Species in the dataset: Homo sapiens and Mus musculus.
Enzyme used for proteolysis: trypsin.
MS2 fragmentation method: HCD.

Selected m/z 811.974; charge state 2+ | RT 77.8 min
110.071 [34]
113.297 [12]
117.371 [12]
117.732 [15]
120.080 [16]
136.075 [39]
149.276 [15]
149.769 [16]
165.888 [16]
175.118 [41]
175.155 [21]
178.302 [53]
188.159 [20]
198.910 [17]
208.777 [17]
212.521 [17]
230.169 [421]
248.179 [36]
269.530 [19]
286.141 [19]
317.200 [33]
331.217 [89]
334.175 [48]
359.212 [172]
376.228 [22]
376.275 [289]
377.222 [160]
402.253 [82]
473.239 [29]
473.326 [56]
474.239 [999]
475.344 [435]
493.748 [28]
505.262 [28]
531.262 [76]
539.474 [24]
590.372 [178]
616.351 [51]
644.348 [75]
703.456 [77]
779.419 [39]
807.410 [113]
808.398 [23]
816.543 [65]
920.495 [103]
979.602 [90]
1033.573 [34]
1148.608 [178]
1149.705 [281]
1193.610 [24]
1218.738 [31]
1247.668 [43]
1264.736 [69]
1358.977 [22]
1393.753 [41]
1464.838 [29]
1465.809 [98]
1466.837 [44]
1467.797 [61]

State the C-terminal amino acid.
Lysine [K].

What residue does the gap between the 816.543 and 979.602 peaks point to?
Gap: 163.059 | Match: tyrosine (Y) | Residue mass: 163.063

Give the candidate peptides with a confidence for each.
[TMT6plex]-EN[Deamidated]GIYLIDVK[TMT6plex], secure

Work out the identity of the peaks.
mz,ion
474.239,b2
475.344,y2
230.169,cleaved tag
376.275,y1
1149.705,y8
1148.608,b8
590.372,y3
359.212,b1
807.410,b5
920.495,b6
979.602,y6
331.217,a1
703.456,y4
531.262,b3
644.348,b4
1264.736,y9
816.543,y5
616.351,a4
334.175,int(GIY)
1247.668,b9
779.419,a5
136.075,immonium Y
1033.573,b7
505.262,int(YLID)
286.141,int(N[Deamidated]GI)

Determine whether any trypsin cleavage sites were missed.
No, none.

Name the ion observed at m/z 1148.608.
m/z 1148.608 is identified as b8, representing the first 8 residues (ENGIYLID), charge 1+.